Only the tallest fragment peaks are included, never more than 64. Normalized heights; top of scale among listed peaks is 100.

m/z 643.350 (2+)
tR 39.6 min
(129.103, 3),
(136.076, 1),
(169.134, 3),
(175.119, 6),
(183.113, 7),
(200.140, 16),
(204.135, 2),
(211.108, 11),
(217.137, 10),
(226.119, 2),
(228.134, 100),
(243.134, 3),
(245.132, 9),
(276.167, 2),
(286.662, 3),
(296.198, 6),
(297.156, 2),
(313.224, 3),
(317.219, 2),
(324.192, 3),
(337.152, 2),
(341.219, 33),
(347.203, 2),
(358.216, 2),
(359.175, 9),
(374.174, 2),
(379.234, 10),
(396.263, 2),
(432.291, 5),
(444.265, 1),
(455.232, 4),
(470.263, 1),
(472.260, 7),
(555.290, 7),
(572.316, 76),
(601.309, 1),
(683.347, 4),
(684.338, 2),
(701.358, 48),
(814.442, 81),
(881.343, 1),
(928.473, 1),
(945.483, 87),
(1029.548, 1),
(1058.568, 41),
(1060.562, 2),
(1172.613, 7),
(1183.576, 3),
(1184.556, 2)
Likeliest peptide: INIMIEPQATR
Estimated confidence: 0.99
Formula: C55H96N16O17S; Neutral mass: 1284.685 Da
Fragment annotation:
m/z 175.12: y1 +R
m/z 276.17: y2 +T
m/z 347.20: y3 +A
m/z 572.32: y5 +PQ
m/z 286.66: y5^2
m/z 701.36: y6 +E
m/z 814.44: y7 +I
m/z 945.48: y8 +M
m/z 1058.57: y9 +I
m/z 1172.61: y10 +N
m/z 228.13: b2 +IN
m/z 341.22: b3 +I
m/z 472.26: b4 +M
m/z 555.29: y5-NH3
m/z 683.35: y6-H2O
m/z 684.34: y6-NH3
m/z 211.11: b2-NH3
m/z 324.19: b3-NH3
m/z 455.23: b4-NH3
m/z 200.14: a2
m/z 313.22: a3
m/z 444.27: a4
m/z 217.14: int(IM-CO)
m/z 226.12: int(PQ)
m/z 243.13: int(IE)
m/z 245.13: int(IM)
m/z 297.16: int(PQA)
m/z 358.22: int(IMI)
m/z 359.18: int(NIM)
m/z 374.17: int(MIE)

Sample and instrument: The sample under study is from Homo sapiens. Precursor fragmentation: HCD.